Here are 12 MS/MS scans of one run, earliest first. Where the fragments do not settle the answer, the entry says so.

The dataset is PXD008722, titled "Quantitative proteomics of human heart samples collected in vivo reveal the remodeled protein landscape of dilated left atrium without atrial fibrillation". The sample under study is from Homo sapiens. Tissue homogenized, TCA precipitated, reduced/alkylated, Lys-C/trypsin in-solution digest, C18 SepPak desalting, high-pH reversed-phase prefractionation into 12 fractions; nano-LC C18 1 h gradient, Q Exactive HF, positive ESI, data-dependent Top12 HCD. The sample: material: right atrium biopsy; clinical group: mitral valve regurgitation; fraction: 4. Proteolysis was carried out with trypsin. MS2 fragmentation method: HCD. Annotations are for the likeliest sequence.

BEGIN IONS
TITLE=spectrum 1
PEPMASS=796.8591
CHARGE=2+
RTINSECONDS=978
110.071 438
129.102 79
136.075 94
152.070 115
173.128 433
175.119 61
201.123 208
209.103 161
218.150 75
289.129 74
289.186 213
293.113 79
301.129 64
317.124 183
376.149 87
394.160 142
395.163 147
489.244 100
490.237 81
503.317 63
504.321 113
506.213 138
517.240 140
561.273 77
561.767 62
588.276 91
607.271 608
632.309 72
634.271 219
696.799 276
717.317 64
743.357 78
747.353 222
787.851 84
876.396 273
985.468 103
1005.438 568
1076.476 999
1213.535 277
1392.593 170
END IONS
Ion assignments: none made
Matches: unassigned

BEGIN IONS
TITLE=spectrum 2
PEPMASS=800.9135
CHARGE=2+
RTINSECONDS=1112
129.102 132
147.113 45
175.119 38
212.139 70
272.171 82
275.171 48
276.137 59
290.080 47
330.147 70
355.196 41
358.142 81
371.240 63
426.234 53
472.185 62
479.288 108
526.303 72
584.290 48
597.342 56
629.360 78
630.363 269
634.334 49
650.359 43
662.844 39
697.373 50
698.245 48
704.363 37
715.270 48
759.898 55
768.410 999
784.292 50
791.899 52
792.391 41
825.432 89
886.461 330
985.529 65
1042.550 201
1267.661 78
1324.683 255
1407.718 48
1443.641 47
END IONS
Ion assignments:
175.119,y1
272.171,y2
371.240,y3
886.461,y8
985.529,y9
1042.550,y10
1267.661,y12
634.334,y12++
1324.683,y13
662.844,y13++
276.137,b2
1407.718,y14-CH4SO
212.139,b2-CH4SO
650.359,b7-CH4SO
768.410,parent-CH4SO++
791.899,parent-NH3++
Matches:
- KM(+15.99)GPQGVSPTTEVPR with an M+1 precursor 0.99
Chemical formula: C67H114N20O23S
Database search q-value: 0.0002

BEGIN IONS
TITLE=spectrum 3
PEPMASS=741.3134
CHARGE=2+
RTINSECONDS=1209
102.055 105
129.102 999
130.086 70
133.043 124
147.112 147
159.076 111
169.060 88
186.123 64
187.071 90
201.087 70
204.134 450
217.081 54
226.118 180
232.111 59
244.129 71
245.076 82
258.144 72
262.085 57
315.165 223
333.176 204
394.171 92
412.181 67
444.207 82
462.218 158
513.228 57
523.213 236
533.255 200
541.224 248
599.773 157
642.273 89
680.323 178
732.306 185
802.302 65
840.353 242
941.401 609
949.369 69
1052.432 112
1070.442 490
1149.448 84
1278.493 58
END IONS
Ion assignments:
147.112,y1
204.134,y2
333.176,y3
462.218,y4
533.255,y5
680.323,y6
840.353,y7
941.401,y8
1070.442,y9
599.773,y10++
187.071,b2
412.181,b4
541.224,b5
642.273,b6
802.302,b7
949.369,b8
1149.448,b10
1278.493,b11
129.102,y1-H2O
130.086,y1-NH3
186.123,y2-H2O
315.165,y3-H2O
444.207,y4-H2O
1052.432,y9-H2O
169.060,b2-H2O
394.171,b4-H2O
523.213,b5-H2O
159.076,a2
513.228,a5
732.306,parent-H2O++
201.087,int AE
226.118,int D(-18.01)K
258.144,int KE
262.085,int TC(+57.02)
102.055,imm. E
133.043,imm. C(cam)
Matches:
- ADD(-18.01)KETC(+57.02)FAEEGK 0.55
- AD(-18.01)DKETC(+57.02)FAEEGK 0.35
Positional isomers that this scan does not fully resolve.

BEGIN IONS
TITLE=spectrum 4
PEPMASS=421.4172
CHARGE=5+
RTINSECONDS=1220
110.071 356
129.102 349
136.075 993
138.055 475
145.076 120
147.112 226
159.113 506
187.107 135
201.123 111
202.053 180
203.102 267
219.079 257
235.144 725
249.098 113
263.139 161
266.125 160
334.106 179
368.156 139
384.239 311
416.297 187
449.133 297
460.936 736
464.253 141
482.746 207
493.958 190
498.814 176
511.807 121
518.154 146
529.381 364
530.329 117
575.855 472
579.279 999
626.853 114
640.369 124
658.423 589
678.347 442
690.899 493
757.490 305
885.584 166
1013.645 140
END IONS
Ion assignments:
147.112,y1
416.297,y3
529.381,y4
658.423,y5
757.490,y6
885.584,y7
1013.645,y8
575.855,y9++
384.239,y9+++
690.899,y11++
460.936,y11+++
493.958,y12+++
219.079,b2
334.106,b3
449.133,b4
129.102,y1-H2O
498.814,y8-NH3++
518.154,b5-H2O
159.113,int SV-CO
187.107,int SV
201.123,int VT
266.125,int HQ
368.156,int TEH
110.071,imm. H
Matches:
- AM(+15.99)DDSSVTEHQKVELLRK with an M+1 precursor 0.99
Chemical formula: C87H148N26O32S
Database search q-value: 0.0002

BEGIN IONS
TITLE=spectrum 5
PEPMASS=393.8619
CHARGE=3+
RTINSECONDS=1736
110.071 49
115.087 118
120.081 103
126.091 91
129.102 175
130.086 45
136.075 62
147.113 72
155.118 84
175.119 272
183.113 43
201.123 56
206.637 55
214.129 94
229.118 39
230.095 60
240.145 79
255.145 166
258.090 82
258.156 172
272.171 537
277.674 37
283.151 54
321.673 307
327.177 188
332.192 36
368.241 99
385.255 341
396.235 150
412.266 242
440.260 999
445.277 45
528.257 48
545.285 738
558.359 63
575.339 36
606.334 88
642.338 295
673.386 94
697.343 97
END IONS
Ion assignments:
175.119,y1
272.171,y2
385.255,y3
545.285,y4
642.338,y5
321.673,y5++
258.156,b2
255.145,y2-NH3
528.257,y4-NH3
240.145,b2-H2O
327.177,b3-H3PO4
440.260,b4-H3PO4
697.343,b6-H3PO4
230.095,int PC(+57.02)-CO
258.090,int PC(+57.02)
Matches:
- RTS(+79.97)LPC(+57.02)IPR 0.95
Chemical formula: C46H83N16O16PS
Error: +0.6 ppm
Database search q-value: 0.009

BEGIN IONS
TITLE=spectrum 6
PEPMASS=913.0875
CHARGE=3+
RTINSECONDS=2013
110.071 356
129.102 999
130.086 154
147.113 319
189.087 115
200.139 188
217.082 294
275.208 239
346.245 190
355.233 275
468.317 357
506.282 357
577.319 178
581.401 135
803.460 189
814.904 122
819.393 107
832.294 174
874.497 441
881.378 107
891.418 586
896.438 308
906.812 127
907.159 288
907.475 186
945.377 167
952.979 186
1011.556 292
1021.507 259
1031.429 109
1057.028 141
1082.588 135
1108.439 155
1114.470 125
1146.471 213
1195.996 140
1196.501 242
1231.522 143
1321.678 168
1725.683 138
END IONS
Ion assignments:
147.113,y1
275.208,y2
346.245,y3
803.460,y7
874.497,y8
1011.556,y9
506.282,y9++
1082.588,y10
577.319,y11++
814.904,y15++
896.438,y16++
952.979,y17++
1021.507,y18++
1057.028,y19++
217.082,b2
832.294,b7
945.377,b8
1108.439,b9
1725.683,b15
1031.429,b18++
1146.471,b20++
1195.996,b21++
1231.522,b22++
129.102,y1-H2O
130.086,y1-NH3
881.378,b8-CH4SO
189.087,a2
891.418,parent-CH4SO+++
200.139,int AK
110.071,imm. H
1196.501,b21++ isotope
Matches:
- SEMEM(+15.99)AHLYSLC(+57.02)DAAHAQTEVAKK with an M+1 precursor 0.50
- SEM(+15.99)EMAHLYSLC(+57.02)DAAHAQTEVAKK with an M+1 precursor 0.50
Positional isomers that this scan does not fully resolve.

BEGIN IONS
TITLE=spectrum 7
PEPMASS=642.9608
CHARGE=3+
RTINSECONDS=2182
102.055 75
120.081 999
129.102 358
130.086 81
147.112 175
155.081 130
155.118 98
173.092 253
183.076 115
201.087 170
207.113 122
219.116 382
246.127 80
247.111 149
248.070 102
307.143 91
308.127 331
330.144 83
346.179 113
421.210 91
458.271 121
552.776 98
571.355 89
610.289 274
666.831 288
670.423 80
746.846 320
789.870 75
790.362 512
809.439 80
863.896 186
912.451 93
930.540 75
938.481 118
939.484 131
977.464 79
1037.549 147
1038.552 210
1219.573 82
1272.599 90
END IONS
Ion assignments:
147.112,y1
307.143,y2
552.776,y9++
1219.573,y10
610.289,y10++
666.831,y11++
746.846,y12++
790.362,y13++
863.896,y14++
201.087,b2
129.102,y1-H2O
130.086,y1-NH3
183.076,b2-H2O
330.144,b3-H2O
102.055,a1
173.092,a2
248.070,int SC(+57.02)
120.081,imm. F
Matches:
- EAFSC(+57.02)IDQN(+0.98)RDGIIC(+57.02)K 0.45
- EAFSC(+57.02)IDQ(+0.98)NRDGIIC(+57.02)K 0.25
Positional isomers that this scan does not fully resolve.

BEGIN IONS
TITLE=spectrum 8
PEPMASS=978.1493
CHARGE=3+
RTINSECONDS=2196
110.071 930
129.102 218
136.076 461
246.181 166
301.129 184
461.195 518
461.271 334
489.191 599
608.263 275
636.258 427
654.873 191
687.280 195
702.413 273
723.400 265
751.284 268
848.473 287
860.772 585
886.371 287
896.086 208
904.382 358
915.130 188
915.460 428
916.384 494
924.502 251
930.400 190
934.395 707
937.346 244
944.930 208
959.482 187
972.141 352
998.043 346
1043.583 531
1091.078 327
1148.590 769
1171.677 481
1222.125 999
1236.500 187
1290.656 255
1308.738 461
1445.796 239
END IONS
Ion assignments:
246.181,y2
461.271,y4
702.413,y6
1043.583,y10
1171.677,y11
1308.738,y12
654.873,y12++
1445.796,y13
723.400,y13++
848.473,y15++
998.043,y18++
1091.078,y20++
1148.590,y21++
1222.125,y22++
1290.656,y23++
860.772,y23+++
915.130,y24+++
489.191,b4
636.258,b5
751.284,b6
937.346,b8
1236.500,b11
687.280,b12++
944.930,b16++
129.102,y1-H2O
461.195,a4
608.263,a5
972.141,parent-NH3+++
301.129,int YH
110.071,imm. H
136.076,imm. Y
915.460,y24+++ isotope
Matches:
- GMYHFDADAVEHLHHKGNAVLQSQVK with an M+1 precursor 0.99
Chemical formula: C129H195N39O38S
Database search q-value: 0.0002

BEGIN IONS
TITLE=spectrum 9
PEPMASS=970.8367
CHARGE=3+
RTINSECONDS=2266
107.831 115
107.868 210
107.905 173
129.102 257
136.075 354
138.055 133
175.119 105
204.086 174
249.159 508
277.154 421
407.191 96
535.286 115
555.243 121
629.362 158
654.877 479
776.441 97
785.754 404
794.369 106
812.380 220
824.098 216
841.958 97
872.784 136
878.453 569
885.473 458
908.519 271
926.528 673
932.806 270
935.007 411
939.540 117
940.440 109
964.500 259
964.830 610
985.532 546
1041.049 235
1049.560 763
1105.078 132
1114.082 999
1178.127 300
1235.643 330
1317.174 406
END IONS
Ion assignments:
175.119,y1
939.540,y8
654.877,y11++
776.441,y13++
841.958,y14++
885.473,y15++
935.007,y16++
985.532,y17++
1049.560,y18++
1114.082,y19++
1178.127,y20++
1235.643,y21++
824.098,y21+++
1317.174,y22++
878.453,y22+++
932.806,y23+++
277.154,b2
555.243,b4
812.380,b6
940.440,b7
1041.049,y18-NH3++
1105.078,y19-H2O++
794.369,b6-H2O
249.159,a2
964.500,parent-H2O+++
964.830,parent-NH3+++
407.191,int YDK
136.075,imm. Y
Matches:
- LYYDKEQTVSMKDNVRPLQQLGQR with an M+1 precursor 0.99
Chemical formula: C126H205N37O40S
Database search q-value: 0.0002

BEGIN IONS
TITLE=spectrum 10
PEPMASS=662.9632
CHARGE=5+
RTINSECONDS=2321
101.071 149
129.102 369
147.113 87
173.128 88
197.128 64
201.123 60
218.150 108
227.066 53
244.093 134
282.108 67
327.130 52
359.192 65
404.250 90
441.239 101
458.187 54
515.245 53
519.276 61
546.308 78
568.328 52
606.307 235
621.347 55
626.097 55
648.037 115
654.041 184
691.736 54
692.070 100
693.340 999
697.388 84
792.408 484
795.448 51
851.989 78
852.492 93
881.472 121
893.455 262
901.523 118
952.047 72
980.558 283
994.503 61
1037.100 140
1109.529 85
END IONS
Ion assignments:
147.113,y1
218.150,y2
404.250,y4
519.276,y5
606.307,y6
693.340,y7
792.408,y8
893.455,y9
994.503,y10
1109.529,y11
359.192,b3
881.472,b8
441.239,b8++
546.308,b10++
697.388,b13++
795.448,b15++
851.989,b16++
568.328,b16+++
901.523,b17++
952.047,b18++
980.558,b19++
654.041,b19+++
1037.100,b20++
691.736,b20+++
129.102,y1-H2O
201.123,y2-NH3
197.128,int PV
244.093,int QD
101.071,imm. Q
692.070,b20+++ isotope
852.492,b16++ isotope
Matches:
- KTEPKAPEPISSKPVIVTGLQDTTVSSDSVAK with an M+1 precursor 0.99
Chemical formula: C144H245N37O51
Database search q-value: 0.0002

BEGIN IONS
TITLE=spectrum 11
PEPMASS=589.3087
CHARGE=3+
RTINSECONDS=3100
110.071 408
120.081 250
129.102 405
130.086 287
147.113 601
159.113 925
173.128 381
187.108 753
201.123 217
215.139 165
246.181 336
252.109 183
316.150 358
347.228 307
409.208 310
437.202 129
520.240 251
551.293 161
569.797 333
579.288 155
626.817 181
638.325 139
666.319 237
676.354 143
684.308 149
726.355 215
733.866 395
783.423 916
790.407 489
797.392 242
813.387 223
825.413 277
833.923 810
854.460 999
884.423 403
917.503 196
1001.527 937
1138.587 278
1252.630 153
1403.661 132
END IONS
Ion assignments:
147.113,y1
246.181,y2
347.228,y3
783.423,y7
854.460,y8
1001.527,y9
1138.587,y10
569.797,y10++
1252.630,y11
626.817,y11++
676.354,y12++
733.866,y13++
790.407,y14++
833.923,y15++
187.108,b2
129.102,y1-H2O
130.086,y1-NH3
825.413,y15-NH3++
159.113,a2
173.128,int SL-CO
201.123,int SL
215.139,int LT
252.109,int NH
316.150,int SLD
437.202,int PD(-18.01)EL
110.071,imm. H
120.081,imm. F
Matches:
- VSLDVNHFAPD(-18.01)ELTVK 0.70
- VSLDVNHFAPDE(-18.01)LTVK 0.15
Positional isomers that this scan does not fully resolve.

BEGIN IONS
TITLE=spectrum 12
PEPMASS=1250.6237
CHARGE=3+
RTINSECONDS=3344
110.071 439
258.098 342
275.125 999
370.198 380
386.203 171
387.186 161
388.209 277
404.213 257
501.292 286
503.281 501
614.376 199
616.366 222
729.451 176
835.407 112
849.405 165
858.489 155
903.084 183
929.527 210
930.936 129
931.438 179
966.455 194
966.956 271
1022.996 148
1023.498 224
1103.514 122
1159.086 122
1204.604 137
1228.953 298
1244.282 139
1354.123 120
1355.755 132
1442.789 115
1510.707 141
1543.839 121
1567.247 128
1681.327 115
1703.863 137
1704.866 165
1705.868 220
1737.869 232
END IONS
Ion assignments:
404.213,y3
503.281,y4
616.366,y5
729.451,y6
858.489,y7
929.527,y8
1355.755,y13
1442.789,y14
1543.839,y15
1703.863,y16
1510.707,y28++
275.125,b2
388.209,b3
501.292,b4
614.376,b5
849.405,b15++
930.936,b16++
966.455,b17++
1022.996,b18++
386.203,y3-H2O
387.186,y3-NH3
370.198,b3-H2O
1244.282,parent-NH3+++
110.071,imm. H
931.438,b16++ isotope
966.956,b17++ isotope
1023.498,b18++ isotope
1704.866,y16 isotope
1705.868,y16 2nd isotope
Matches:
- HHLIINEAM(+15.99)LEDAGHYALC(+57.02)TSGGQALAELIVQEK with an M+2 precursor 0.95
Chemical formula: C162H259N45O53S2
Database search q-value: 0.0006